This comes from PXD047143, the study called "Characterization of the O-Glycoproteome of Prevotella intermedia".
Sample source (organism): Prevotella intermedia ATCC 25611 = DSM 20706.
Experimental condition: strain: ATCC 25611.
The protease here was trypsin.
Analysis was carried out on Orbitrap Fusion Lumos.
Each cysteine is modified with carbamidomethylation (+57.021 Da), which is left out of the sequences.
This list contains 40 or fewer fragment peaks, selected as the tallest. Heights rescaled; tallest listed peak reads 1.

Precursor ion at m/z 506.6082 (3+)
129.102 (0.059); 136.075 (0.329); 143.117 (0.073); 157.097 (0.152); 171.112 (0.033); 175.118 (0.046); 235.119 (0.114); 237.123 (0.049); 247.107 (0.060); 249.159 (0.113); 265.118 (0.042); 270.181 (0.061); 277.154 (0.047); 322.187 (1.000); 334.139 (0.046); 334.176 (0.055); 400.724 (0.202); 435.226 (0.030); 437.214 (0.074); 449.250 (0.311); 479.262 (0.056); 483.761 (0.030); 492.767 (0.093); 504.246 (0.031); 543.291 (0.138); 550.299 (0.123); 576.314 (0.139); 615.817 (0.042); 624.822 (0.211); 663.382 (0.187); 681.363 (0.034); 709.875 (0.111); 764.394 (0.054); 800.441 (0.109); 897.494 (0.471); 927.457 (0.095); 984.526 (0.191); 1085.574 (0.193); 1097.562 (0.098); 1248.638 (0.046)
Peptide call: none found
Precursor neutral mass: 1516.803 Da